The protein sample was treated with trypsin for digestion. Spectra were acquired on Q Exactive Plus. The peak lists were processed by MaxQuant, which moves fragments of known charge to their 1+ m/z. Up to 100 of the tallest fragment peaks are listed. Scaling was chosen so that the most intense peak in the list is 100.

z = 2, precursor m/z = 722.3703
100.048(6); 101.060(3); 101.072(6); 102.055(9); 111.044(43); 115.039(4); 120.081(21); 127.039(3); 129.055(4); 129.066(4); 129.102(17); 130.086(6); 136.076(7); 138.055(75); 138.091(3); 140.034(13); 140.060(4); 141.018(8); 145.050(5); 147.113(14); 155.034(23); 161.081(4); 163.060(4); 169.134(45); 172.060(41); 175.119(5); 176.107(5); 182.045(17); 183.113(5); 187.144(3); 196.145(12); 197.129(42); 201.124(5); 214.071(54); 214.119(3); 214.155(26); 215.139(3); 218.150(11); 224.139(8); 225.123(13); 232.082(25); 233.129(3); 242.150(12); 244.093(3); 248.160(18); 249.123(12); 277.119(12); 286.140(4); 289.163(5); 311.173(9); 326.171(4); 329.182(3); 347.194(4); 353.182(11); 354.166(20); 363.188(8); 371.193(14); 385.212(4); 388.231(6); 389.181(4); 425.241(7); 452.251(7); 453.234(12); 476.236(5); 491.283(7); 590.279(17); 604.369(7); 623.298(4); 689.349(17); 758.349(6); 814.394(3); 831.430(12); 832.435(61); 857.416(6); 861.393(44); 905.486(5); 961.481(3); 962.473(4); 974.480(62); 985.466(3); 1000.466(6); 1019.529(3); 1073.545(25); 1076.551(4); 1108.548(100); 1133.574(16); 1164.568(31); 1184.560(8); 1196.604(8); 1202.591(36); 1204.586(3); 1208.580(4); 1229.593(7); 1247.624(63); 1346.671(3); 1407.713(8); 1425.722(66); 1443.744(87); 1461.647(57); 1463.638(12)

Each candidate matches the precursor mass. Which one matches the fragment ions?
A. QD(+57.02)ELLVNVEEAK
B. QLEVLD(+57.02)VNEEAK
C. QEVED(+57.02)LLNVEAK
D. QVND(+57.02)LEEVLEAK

Answer B: QLEVLD(+57.02)VNEEAK.

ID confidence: 0.90
Labelled peaks: a1 (101.072); imm E (102.055); y1-H2O (129.102); y1-NH3 (130.086); y1 (147.113); y2-NH3 (201.124); a2 (214.155); y2 (218.150); b2-H2O (224.139); b2-NH3 (225.123); b2 (242.150); y3-H2O (329.182); y3 (347.194); b3-H2O (353.182); b3-NH3 (354.166); b3 (371.193); int. VLD(+57.02) (385.212); b4-H2O (452.251); b4-NH3 (453.234); y4 (476.236); y5 (590.279); y6 (689.349); y7 (861.393); y8 (974.480); y9 (1073.545); y10 (1202.591); b10-H2O (1208.580)